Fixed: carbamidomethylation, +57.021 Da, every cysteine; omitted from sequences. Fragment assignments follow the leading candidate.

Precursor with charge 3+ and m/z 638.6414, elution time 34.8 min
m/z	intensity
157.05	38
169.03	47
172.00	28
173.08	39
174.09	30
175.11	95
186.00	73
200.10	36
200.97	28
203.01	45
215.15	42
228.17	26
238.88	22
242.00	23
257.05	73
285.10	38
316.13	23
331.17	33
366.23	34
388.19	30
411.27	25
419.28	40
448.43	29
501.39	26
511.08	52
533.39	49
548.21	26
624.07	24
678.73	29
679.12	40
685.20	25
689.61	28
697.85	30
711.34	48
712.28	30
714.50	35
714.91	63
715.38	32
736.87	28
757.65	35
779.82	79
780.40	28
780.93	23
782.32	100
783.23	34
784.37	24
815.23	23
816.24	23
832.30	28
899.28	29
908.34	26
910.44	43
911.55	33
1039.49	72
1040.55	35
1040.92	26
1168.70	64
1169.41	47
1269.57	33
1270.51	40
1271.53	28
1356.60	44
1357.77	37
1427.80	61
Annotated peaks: 175.11 y1 | 419.28 y3 | 548.21 y4 | 711.34 y5 | 782.32 y6 | 910.44 y7 | 1039.49 y8 | 1269.57 y10 | 1356.60 y11 | 679.12 y11 2+ | 1427.80 y12 | 714.50 y12 2+ | 779.82 y13 2+ | 815.23 y14 2+ | 908.34 y16 2+ | 157.05 b2 | 285.10 b3 | 257.05 a3 | 783.23 y6 isotope | 1040.55 y8 isotope | 1357.77 y11 isotope
Likeliest peptide: VGQAMASTEEKAYEIMR
Reliability: very strong
Other candidates: none
Modified residues: none
Chemical formula: C80H132N22O28S2
Monoisotopic mass: 1912.9023 Da
Bond coverage: 14 of 16
Organism: Homo sapiens
Stretches of unproven order: T8-E9, I15-M16

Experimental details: This sample is of Homo sapiens origin. Sample details: strain: U2OS; material: cell lysate immunoprecipitate; treatment: neocarzinostatin; time: 2 h; antibody: control IgG; extract: immunoprecipitation, on-bead digestion. Digestion of the proteins employed trypsin. The fragmentation method was HCD, and the measurements were made on Orbitrap Fusion Lumos. Fragment m/z values are accurate only to about 0.5.